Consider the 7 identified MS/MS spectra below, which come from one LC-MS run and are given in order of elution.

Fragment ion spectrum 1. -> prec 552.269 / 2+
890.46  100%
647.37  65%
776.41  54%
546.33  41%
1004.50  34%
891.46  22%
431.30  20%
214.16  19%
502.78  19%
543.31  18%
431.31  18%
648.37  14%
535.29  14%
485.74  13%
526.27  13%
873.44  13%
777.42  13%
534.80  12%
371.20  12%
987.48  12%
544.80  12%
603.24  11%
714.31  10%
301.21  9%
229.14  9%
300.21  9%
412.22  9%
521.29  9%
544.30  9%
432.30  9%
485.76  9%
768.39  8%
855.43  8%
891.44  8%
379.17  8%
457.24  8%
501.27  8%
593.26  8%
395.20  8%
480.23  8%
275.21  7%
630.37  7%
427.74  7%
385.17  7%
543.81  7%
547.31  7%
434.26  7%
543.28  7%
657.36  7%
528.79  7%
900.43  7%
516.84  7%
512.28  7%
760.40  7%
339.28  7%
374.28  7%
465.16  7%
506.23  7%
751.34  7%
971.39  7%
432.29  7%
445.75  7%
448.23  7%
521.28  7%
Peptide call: VNNETN[+0.9840]GVQK
Probability correct: 0.95
Other contenders: none in contention
Formula: C44H74N14O19
Order taken from the database: Q9-K10
Annotation:
890.46  100% "y8"
647.37  65% "y6"
776.41  54% "y7"
546.33  41% "y5"
1004.50  34% "y9"
891.46  22% "?"
431.30  20% "y4"
214.16  19% "b2"
502.78  19% "y9++"
543.31  18% "prec-H2O++"
431.31  18% "?"
648.37  14% "y6 M+1"
535.29  14% "?"
485.74  13% "?"
526.27  13% "?"
873.44  13% "y8-NH3"
777.42  13% "y7 M+1"
534.80  12% "?"
371.20  12% "?"
987.48  12% "y9-NH3"
544.80  12% "?"
603.24  11% "?"
714.31  10% "?"
301.21  9% "?"
229.14  9% "?"
300.21  9% "a3"
412.22  9% "?"
521.29  9% "?"
544.30  9% "?"
432.30  9% "?"
485.76  9% "?"
768.39  8% "?"
855.43  8% "?"
891.44  8% "y8 M+1"
379.17  8% "?"
457.24  8% "b4"
501.27  8% "?"
593.26  8% "?"
395.20  8% "?"
480.23  8% "?"
275.21  7% "y2"
630.37  7% "y6-NH3"
427.74  7% "?"
385.17  7% "?"
543.81  7% "?"
547.31  7% "y5 M+1"
434.26  7% "?"
543.28  7% "?"
657.36  7% "?"
528.79  7% "?"
900.43  7% "?"
516.84  7% "?"
512.28  7% "?"
760.40  7% "?"
339.28  7% "?"
374.28  7% "y3"
465.16  7% "?"
506.23  7% "?"
751.34  7% "?"
971.39  7% "?"
432.29  7% "?"
445.75  7% "y8++"
448.23  7% "?"
521.28  7% "?"

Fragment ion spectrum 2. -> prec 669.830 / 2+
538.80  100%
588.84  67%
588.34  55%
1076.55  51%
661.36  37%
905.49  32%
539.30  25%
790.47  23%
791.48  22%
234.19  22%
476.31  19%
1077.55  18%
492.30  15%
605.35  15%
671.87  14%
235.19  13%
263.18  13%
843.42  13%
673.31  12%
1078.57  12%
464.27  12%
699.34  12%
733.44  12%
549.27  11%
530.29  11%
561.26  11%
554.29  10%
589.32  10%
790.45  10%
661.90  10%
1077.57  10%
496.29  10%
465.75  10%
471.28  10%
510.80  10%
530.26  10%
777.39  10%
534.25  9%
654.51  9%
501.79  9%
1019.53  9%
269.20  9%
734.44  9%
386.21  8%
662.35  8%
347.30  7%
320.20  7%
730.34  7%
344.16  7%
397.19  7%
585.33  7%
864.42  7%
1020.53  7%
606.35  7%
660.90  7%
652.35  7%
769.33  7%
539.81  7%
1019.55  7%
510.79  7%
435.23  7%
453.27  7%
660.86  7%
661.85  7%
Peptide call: YVGNN[+0.9840]GKEEISK
Probability correct: 0.90
Other contenders: none in contention
Formula: C57H91N15O22
Order taken from the database: Y1-V2, S11-K12
Annotation:
538.80  100% "y10++"
588.84  67% "?"
588.34  55% "?"
1076.55  51% "y10"
661.36  37% "?"
905.49  32% "y8"
539.30  25% "?"
790.47  23% "y7"
791.48  22% "?"
234.19  22% "y2"
476.31  19% "y4"
1077.55  18% "y10 M+1"
492.30  15% "?"
605.35  15% "y5"
671.87  14% "?"
235.19  13% "?"
263.18  13% "b2"
843.42  13% "?"
673.31  12% "?"
1078.57  12% "?"
464.27  12% "?"
699.34  12% "?"
733.44  12% "y6"
549.27  11% "b5"
530.29  11% "?"
561.26  11% "?"
554.29  10% "?"
589.32  10% "?"
790.45  10% "?"
661.90  10% "?"
1077.57  10% "?"
496.29  10% "?"
465.75  10% "?"
471.28  10% "?"
510.80  10% "?"
530.26  10% "?"
777.39  10% "?"
534.25  9% "?"
654.51  9% "?"
501.79  9% "?"
1019.53  9% "y9"
269.20  9% "?"
734.44  9% "?"
386.21  8% "?"
662.35  8% "?"
347.30  7% "y3"
320.20  7% "b3"
730.34  7% "?"
344.16  7% "?"
397.19  7% "?"
585.33  7% "?"
864.42  7% "?"
1020.53  7% "?"
606.35  7% "?"
660.90  7% "prec-H2O++"
652.35  7% "?"
769.33  7% "?"
539.81  7% "?"
1019.55  7% "?"
510.79  7% "?"
435.23  7% "?"
453.27  7% "y8++"
660.86  7% "?"
661.85  7% "?"

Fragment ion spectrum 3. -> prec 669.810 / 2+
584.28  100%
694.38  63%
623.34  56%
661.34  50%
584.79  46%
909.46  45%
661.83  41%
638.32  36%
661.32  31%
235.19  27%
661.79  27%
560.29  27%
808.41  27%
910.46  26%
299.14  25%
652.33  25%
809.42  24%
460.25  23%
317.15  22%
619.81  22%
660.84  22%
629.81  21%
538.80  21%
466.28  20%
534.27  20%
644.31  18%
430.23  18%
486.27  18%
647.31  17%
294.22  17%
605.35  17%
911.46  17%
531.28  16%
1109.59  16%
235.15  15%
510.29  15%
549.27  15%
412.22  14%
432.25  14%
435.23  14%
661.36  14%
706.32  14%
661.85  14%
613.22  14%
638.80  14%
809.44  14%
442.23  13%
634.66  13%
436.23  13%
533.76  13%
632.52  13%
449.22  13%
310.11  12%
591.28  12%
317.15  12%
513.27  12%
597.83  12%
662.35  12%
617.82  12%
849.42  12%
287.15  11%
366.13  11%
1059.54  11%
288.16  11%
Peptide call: DNSLTNAGTGSSSK
Probability correct: 0.90
Other contenders: none in contention
Formula: C51H87N17O25
Order taken from the database: D1-N2, G8-K14
Annotation:
584.28  100% "?"
694.38  63% "y8"
623.34  56% "y7"
661.34  50% "?"
584.79  46% "?"
909.46  45% "y10"
661.83  41% "?"
638.32  36% "?"
661.32  31% "?"
235.19  27% "?"
661.79  27% "?"
560.29  27% "?"
808.41  27% "y9"
910.46  26% "y10 M+1"
299.14  25% "b3-H2O"
652.33  25% "?"
809.42  24% "?"
460.25  23% "?"
317.15  22% "b3"
619.81  22% "?"
660.84  22% "prec-H2O++"
629.81  21% "?"
538.80  21% "?"
466.28  20% "?"
534.27  20% "?"
644.31  18% "?"
430.23  18% "b4"
486.27  18% "?"
647.31  17% "?"
294.22  17% "?"
605.35  17% "y7-H2O"
911.46  17% "?"
531.28  16% "b5"
1109.59  16% "y12"
235.15  15% "?"
510.29  15% "?"
549.27  15% "y6-NH3"
412.22  14% "b4-H2O"
432.25  14% "?"
435.23  14% "?"
661.36  14% "?"
706.32  14% "?"
661.85  14% "?"
613.22  14% "?"
638.80  14% "?"
809.44  14% "?"
442.23  13% "?"
634.66  13% "?"
436.23  13% "?"
533.76  13% "?"
632.52  13% "?"
449.22  13% "?"
310.11  12% "?"
591.28  12% "?"
317.15  12% "?"
513.27  12% "b5-H2O"
597.83  12% "?"
662.35  12% "?"
617.82  12% "?"
849.42  12% "?"
287.15  11% "?"
366.13  11% "?"
1059.54  11% "?"
288.16  11% "?"

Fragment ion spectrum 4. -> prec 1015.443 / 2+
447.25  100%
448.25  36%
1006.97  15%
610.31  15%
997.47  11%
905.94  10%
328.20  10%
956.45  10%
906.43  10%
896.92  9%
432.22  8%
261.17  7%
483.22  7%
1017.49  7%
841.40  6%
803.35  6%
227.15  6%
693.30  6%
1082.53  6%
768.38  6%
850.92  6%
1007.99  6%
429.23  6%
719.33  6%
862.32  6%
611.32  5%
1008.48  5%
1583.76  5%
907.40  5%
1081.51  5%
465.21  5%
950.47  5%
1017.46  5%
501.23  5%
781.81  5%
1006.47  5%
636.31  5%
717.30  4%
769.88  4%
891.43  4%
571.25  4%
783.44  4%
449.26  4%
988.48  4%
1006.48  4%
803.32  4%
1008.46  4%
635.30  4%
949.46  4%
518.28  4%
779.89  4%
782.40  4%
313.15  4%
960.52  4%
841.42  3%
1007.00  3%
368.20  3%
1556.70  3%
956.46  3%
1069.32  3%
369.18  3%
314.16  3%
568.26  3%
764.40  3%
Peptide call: DTNTSSSQKPSEGTYPETT
Probability correct: 0.90
Other contenders: none in contention
Formula: C82H128N22O38
Order taken from the database: D1-T4, S5-K9, P10-E12, G13-T14, P16-T19
Annotation:
447.25  100% "y4"
448.25  36% "y4 M+1"
1006.97  15% "?"
610.31  15% "y5"
997.47  11% "?"
905.94  10% "?"
328.20  10% "?"
956.45  10% "?"
906.43  10% "?"
896.92  9% "?"
432.22  8% "b4"
261.17  7% "?"
483.22  7% "?"
1017.49  7% "?"
841.40  6% "?"
803.35  6% "b8-H2O"
227.15  6% "?"
693.30  6% "?"
1082.53  6% "?"
768.38  6% "y7"
850.92  6% "?"
1007.99  6% "?"
429.23  6% "y4-H2O"
719.33  6% "?"
862.32  6% "?"
611.32  5% "y5 M+1"
1008.48  5% "?"
1583.76  5% "b15"
907.40  5% "?"
1081.51  5% "y10"
465.21  5% "?"
950.47  5% "?"
1017.46  5% "?"
501.23  5% "b5-H2O"
781.81  5% "?"
1006.47  5% "prec-H2O++"
636.31  5% "?"
717.30  4% "?"
769.88  4% "?"
891.43  4% "?"
571.25  4% "?"
783.44  4% "?"
449.26  4% "?"
988.48  4% "?"
1006.48  4% "?"
803.32  4% "?"
1008.46  4% "?"
635.30  4% "?"
949.46  4% "b9"
518.28  4% "?"
779.89  4% "?"
782.40  4% "?"
313.15  4% "b3-H2O"
960.52  4% "?"
841.42  3% "?"
1007.00  3% "?"
368.20  3% "?"
1556.70  3% "?"
956.46  3% "?"
1069.32  3% "?"
369.18  3% "?"
314.16  3% "?"
568.26  3% "?"
764.40  3% "?"

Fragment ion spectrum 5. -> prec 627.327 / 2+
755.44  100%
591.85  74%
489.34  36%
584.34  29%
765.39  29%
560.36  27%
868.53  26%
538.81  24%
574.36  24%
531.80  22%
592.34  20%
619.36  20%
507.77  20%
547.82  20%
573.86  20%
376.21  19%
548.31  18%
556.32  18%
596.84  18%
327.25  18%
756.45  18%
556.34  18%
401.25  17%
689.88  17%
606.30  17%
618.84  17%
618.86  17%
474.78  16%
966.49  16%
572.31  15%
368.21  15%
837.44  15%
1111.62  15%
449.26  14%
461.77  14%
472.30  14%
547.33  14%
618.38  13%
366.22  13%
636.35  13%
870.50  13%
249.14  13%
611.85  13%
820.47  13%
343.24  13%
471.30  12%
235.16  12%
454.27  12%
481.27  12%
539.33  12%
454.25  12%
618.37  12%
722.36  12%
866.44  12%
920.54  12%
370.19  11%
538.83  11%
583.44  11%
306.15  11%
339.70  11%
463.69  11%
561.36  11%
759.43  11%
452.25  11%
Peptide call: AAQDIHETQLK
Probability correct: 0.99
Other contenders: none in contention
Formula: C53H88N16O19
Order taken from the database: Q3-D4, Q9-K11
Annotation:
755.44  100% "y6"
591.85  74% "y10++"
489.34  36% "y4"
584.34  29% "?"
765.39  29% "b7"
560.36  27% "?"
868.53  26% "y7"
538.81  24% "?"
574.36  24% "?"
531.80  22% "?"
592.34  20% "?"
619.36  20% "?"
507.77  20% "?"
547.82  20% "?"
573.86  20% "?"
376.21  19% "?"
548.31  18% "?"
556.32  18% "y9++"
596.84  18% "?"
327.25  18% "?"
756.45  18% "y6 M+1"
556.34  18% "?"
401.25  17% "?"
689.88  17% "?"
606.30  17% "?"
618.84  17% "?"
618.86  17% "?"
474.78  16% "?"
966.49  16% "y8-NH3 or a9"
572.31  15% "?"
368.21  15% "b4-H2O"
837.44  15% "?"
1111.62  15% "y9"
449.26  14% "?"
461.77  14% "?"
472.30  14% "y4-NH3"
547.33  14% "?"
618.38  13% "?"
366.22  13% "?"
636.35  13% "b6"
870.50  13% "?"
249.14  13% "?"
611.85  13% "?"
820.47  13% "?"
343.24  13% "?"
471.30  12% "y4-H2O or a5"
235.16  12% "?"
454.27  12% "?"
481.27  12% "b5-H2O"
539.33  12% "?"
454.25  12% "?"
618.37  12% "?"
722.36  12% "?"
866.44  12% "b8"
920.54  12% "?"
370.19  11% "y3-H2O"
538.83  11% "?"
583.44  11% "?"
306.15  11% "?"
339.70  11% "?"
463.69  11% "?"
561.36  11% "?"
759.43  11% "?"
452.25  11% "?"

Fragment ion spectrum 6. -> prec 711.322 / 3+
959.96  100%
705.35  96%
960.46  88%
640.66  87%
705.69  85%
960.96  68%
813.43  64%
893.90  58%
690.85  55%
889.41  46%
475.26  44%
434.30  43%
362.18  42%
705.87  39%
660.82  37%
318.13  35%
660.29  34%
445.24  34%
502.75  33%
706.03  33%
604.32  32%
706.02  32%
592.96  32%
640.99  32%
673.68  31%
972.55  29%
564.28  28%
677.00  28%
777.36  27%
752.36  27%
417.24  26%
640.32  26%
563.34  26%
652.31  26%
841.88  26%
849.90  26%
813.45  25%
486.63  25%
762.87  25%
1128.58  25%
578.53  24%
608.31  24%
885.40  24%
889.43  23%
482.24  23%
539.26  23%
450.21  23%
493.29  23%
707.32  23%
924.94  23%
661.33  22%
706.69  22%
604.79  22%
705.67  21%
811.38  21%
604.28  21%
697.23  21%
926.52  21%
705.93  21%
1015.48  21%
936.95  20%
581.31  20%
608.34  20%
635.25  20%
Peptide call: NVAAHDSGHDSDLSYESLSK
Probability correct: 0.99
Other contenders: none in contention
Formula: C88H134N26O36
Order taken from the database: S7-G8, S11-D12, S14-Y15, S17-K20
Annotation:
959.96  100% "y18++"
705.35  96% "prec-H2O+++"
960.46  88% "?"
640.66  87% "y18+++"
705.69  85% "?"
960.96  68% "?"
813.43  64% "y7"
893.90  58% "?"
690.85  55% "y12++"
889.41  46% "b9"
475.26  44% "b5-H2O"
434.30  43% "y4"
362.18  42% "?"
705.87  39% "?"
660.82  37% "?"
318.13  35% "?"
660.29  34% "b13++"
445.24  34% "b9++"
502.75  33% "b10++"
706.03  33% "?"
604.32  32% "?"
706.02  32% "?"
592.96  32% "y16+++"
640.99  32% "?"
673.68  31% "y19+++"
972.55  29% "?"
564.28  28% "?"
677.00  28% "?"
777.36  27% "?"
752.36  27% "b8"
417.24  26% "y4-NH3"
640.32  26% "?"
563.34  26% "y5"
652.31  26% "?"
841.88  26% "?"
849.90  26% "b16++"
813.45  25% "?"
486.63  25% "?"
762.87  25% "y14++"
1128.58  25% "y10"
578.53  24% "?"
608.31  24% "b6"
885.40  24% "?"
889.43  23% "?"
482.24  23% "?"
539.26  23% "?"
450.21  23% "?"
493.29  23% "b5"
707.32  23% "?"
924.94  23% "?"
661.33  22% "?"
706.69  22% "?"
604.79  22% "?"
705.67  21% "?"
811.38  21% "?"
604.28  21% "?"
697.23  21% "?"
926.52  21% "y8"
705.93  21% "?"
1015.48  21% "?"
936.95  20% "?"
581.31  20% "?"
608.34  20% "?"
635.25  20% "?"

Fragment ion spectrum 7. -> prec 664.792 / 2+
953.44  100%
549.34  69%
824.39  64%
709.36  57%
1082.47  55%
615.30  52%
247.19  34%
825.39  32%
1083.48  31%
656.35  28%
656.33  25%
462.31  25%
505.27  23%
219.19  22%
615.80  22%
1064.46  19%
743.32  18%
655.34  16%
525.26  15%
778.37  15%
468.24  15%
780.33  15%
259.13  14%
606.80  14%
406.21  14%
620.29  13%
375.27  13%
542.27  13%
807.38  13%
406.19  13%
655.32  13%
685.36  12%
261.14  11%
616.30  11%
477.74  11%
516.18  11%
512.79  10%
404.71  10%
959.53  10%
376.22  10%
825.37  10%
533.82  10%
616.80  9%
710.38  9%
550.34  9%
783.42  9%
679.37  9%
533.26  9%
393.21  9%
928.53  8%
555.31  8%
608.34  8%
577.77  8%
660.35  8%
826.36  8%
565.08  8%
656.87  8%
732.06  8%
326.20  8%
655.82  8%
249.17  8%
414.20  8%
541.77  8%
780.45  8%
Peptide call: VFEEN[+0.9840]C[+57.0215]SSSLR
Probability correct: 0.99
Other contenders: none in contention
Formula: C54H85N15O22S
Order taken from the database: S9-R11
Annotation:
953.44  100% "y8"
549.34  69% "y5"
824.39  64% "y7"
709.36  57% "y6"
1082.47  55% "y9"
615.30  52% "y10++"
247.19  34% "b2"
825.39  32% "?"
1083.48  31% "y9 M+1"
656.35  28% "?"
656.33  25% "?"
462.31  25% "y4"
505.27  23% "b4"
219.19  22% "a2"
615.80  22% "?"
1064.46  19% "y9-H2O"
743.32  18% "?"
655.34  16% "?"
525.26  15% "?"
778.37  15% "?"
468.24  15% "?"
780.33  15% "b6"
259.13  14% "?"
606.80  14% "?"
406.21  14% "?"
620.29  13% "b5"
375.27  13% "y3"
542.27  13% "?"
807.38  13% "y7-NH3"
406.19  13% "?"
655.32  13% "?"
685.36  12% "?"
261.14  11% "?"
616.30  11% "?"
477.74  11% "?"
516.18  11% "?"
512.79  10% "?"
404.71  10% "?"
959.53  10% "?"
376.22  10% "b3"
825.37  10% "y7 M+1"
533.82  10% "?"
616.80  9% "?"
710.38  9% "y6 M+1"
550.34  9% "y5 M+1"
783.42  9% "?"
679.37  9% "?"
533.26  9% "?"
393.21  9% "?"
928.53  8% "?"
555.31  8% "?"
608.34  8% "?"
577.77  8% "?"
660.35  8% "?"
826.36  8% "?"
565.08  8% "?"
656.87  8% "?"
732.06  8% "?"
326.20  8% "?"
655.82  8% "prec-H2O++"
249.17  8% "?"
414.20  8% "?"
541.77  8% "y9++"
780.45  8% "?"

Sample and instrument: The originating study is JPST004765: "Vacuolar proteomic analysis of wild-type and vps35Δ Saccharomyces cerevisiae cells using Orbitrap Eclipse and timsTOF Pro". Sample origin: Saccharomyces cerevisiae. Label-free proteomics of vacuoles isolated from wild-type and vps35Δ (retromer-deficient) Saccharomyces cerevisiae BY4741 cells harvested at stationary phase. The aim is to identify retromer cargoes that accumulate on vacuoles when retromer fails and that promote vacuolar membrane curvature linked to lipid droplet degradation. Vacuoles isolated from stationary-phase yeast cells; label-free LC-MS/MS acquired on Orbitrap Eclipse and timsTOF Pro for cross-validation. Sample details: strain: BY4741; material: isolated vacuoles; genotype: vps35 deletion; time: stationary phase. The peptides result from digestion with trypsin. Fragment m/z values are accurate only to about 0.5.